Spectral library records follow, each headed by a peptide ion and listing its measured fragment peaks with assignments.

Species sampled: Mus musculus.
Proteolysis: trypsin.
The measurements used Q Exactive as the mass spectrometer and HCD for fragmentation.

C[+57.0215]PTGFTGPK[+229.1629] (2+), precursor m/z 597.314
101.07 <12> / 110.07 <17> / 120.08 <40> imm F / 133.04 <42> a1+ / 136.08 <34> /
139.09 <15> / 144.08 <13> / 167.08 <14> / 171.11 <12> internal-PT-CO / 172.07 <21> /
175.12 <38> / 199.11 <19> internal-PT / 213.07 <22> / 230.10 <18> a2+ / 230.17 <45> tag ion /
237.17 <11> / 238.12 <11> internal-PTG-H2O / 241.06 <17> / 248.18 <58> / 256.13 <11> internal-PTG /
258.09 <32> b2+ / 324.10 <10> / 341.13 <10> b3-H2O+ / 342.11 <10> / 359.14 <36> b3+ /
375.20 <15> / 376.27 <35> y1+ / 381.12 <11> / 398.15 <11> b4-H2O+ / 399.13 <11> /
416.16 <13> b4+ / 473.33 <83> y2+ / 497.30 <11> / 530.35 <100> y3+ / 535.23 <11> /
575.35 <50> / 631.40 <91> y4+ / 778.46 <22> y5+ / 835.49 <43> y6+ / 936.53 <27> y7+
Posterior probability: 99%

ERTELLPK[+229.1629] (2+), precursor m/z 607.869
110.07 <2> / 176.16 <5> / 187.07 <2> / 188.16 <5> / 230.06 <2> /
230.17 <43> tag ion / 244.11 <2> / 248.18 <2> / 259.20 <4> / 272.11 <2> /
272.17 <2> / 287.08 <3> / 287.19 <23> / 298.18 <2> / 315.20 <6> /
316.20 <5> / 330.23 <28> / 343.14 <1> / 358.23 <20> / 376.28 <24> y1+ /
385.19 <2> / 400.16 <2> / 428.29 <1> / 472.32 <1> / 473.33 <100> y2+ /
516.24 <76> b4+ / 568.40 <2> y3-H2O+ / 586.41 <19> y3+ / 598.86 <2> precursor-H2O++ / 601.33 <19> a5+ /
629.33 <49> b5+ / 699.50 <7> y4+ / 714.42 <4> a6+ / 742.41 <29> b6+ / 768.52 <4> /
840.48 <2> / 857.51 <8> / 985.57 <2> / 1056.61 <11> / 1059.61 <2>
Posterior probability: 95%

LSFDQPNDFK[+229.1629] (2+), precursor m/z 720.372
101.07 <15> imm Q / 110.07 <10> / 120.08 <100> imm F / 133.06 <7> / 173.13 <16> a2+ /
173.15 <6> / 183.11 <7> b2-H2O+ / 201.12 <27> b2+ / 207.11 <29> internal-SF-CO / 212.10 <8> internal-PN /
217.10 <6> internal-SF-H2O / 230.17 <68> tag ion / 235.11 <30> internal-SF / 244.09 <17> internal-DQ / 248.18 <27> /
263.10 <24> internal-FD / 280.13 <12> / 283.14 <7> / 288.20 <5> / 327.13 <11> internal-PND /
330.18 <9> b3-H2O+ / 330.23 <5> / 350.13 <16> internal-SFD / 358.23 <9> / 367.16 <6> /
376.27 <65> y1+ / 391.16 <8> internal-FDQ / 425.24 <8> y5++ / 463.22 <8> b4+ / 480.26 <7> y6-H2O++ /
523.34 <68> y2+ / 638.37 <21> y3+ / 664.40 <6> / 687.42 <13> / 688.42 <42> /
752.41 <23> y4+ / 849.46 <90> y5+ / 960.50 <11> y6-NH3+ / 1217.71 <5> / 1218.72 <6>
Posterior probability: 99%